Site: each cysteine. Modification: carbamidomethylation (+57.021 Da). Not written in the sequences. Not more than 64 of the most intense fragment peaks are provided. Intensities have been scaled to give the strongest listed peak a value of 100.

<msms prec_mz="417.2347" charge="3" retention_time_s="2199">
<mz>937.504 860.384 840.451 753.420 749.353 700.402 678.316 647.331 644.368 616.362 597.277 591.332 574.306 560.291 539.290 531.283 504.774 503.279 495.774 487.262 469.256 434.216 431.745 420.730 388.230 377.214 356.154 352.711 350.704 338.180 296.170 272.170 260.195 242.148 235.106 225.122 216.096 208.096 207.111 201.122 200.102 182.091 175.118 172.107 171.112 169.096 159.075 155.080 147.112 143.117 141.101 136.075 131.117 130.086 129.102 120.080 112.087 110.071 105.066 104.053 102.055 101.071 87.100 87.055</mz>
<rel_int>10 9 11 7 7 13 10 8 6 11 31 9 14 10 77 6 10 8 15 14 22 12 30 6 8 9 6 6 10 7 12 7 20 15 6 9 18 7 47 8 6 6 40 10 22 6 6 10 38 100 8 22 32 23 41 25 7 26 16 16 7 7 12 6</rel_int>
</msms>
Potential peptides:
1. LQAPSHLNEIK (99%)
Calculated mass: 1248.6826 Da
Share of listed intensity explained: 30%
Bond coverage: 8 of 10
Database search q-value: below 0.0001
From protein: m7GpppX diphosphatase (DCPS, A0A671Y491)
Protein positions: 112-122
Species: Sparus aurata
Neutral mass: 1248.682 Da
Peak identities: 87.055 immonium N | 101.071 immonium Q | 102.055 immonium E | 110.071 immonium H | 129.102 y1-H2O+ | 130.086 y1-NH3+ | 147.112 y1+ | 225.122 b2-NH3+ | 242.148 b2+ | 260.195 y2+ | 338.180 int(SHL) | 377.214 y6++ | 420.730 y7++ | 469.256 y8++ | 503.279 y4+ | 504.774 y9++ | 560.291 y10-NH3++ | 616.362 y5+ | 678.316 int(PSHLNE) | 753.420 y6+ | 840.451 y7+ | 937.504 y8+

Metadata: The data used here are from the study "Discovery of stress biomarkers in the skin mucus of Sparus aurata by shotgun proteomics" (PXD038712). The sample analysed here came from Sparus aurata. Sample conditions: material: skin mucus; treatment: hypoxia. Proteolytic enzyme: trypsin. Instrument = Q Exactive.